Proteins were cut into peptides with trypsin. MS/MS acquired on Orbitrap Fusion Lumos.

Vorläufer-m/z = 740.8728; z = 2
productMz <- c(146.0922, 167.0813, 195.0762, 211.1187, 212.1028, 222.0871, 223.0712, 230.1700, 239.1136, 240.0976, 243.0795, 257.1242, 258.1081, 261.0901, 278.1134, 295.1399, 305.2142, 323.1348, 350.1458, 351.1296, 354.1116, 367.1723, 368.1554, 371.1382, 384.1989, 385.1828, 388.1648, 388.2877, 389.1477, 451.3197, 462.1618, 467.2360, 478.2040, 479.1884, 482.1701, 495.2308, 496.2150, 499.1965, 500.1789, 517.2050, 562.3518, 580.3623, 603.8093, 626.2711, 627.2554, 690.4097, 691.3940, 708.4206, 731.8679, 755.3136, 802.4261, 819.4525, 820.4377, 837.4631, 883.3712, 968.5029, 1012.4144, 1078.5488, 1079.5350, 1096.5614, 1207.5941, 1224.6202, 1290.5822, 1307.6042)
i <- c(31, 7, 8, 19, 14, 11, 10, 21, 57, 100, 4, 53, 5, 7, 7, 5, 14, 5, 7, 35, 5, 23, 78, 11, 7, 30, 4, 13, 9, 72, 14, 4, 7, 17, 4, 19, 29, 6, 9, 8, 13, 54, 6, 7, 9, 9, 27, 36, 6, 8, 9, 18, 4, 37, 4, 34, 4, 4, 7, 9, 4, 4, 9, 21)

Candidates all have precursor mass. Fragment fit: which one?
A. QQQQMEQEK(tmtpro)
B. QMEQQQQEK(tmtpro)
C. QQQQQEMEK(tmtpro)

Select A (QQQQMEQEK(tmtpro)).

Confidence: 99%
Interpreted peaks: 451.3197 is y(1), 580.3623 is y(2), 708.4206 is y(3), 837.4631 is y(4), 968.5029 is y(5), 1096.5614 is y(6), 1224.6202 is y(7), 257.1242 is b(2), 385.1828 is b(3), 562.3518 is y(2)-H2O, 690.4097 is y(3)-H2O, 691.3940 is y(3)-NH3, 819.4525 is y(4)-H2O, 820.4377 is y(4)-NH3, 1078.5488 is y(6)-H2O, 1079.5350 is y(6)-NH3, 1207.5941 is y(7)-NH3, 603.8093 is y(7)-H2O²⁺, 239.1136 is b(2)-H2O, 240.0976 is b(2)-NH3, 367.1723 is b(3)-H2O, 368.1554 is b(3)-NH3, 495.2308 is b(4)-H2O, 496.2150 is b(4)-NH3, 626.2711 is b(5)-H2O, 627.2554 is b(5)-NH3, 755.3136 is b(6)-H2O, 883.3712 is b(7)-H2O, 1012.4144 is b(8)-H2O, 731.8679 is parent-H2O²⁺, 243.0795 is int ME-H2O, 258.1081 is int EQ, 261.0901 is int ME, 371.1382 is int QME-H2O, 388.1648 is int QQM, 389.1477 is int QME, 517.2050 is int QQME, 305.2142 is intact tag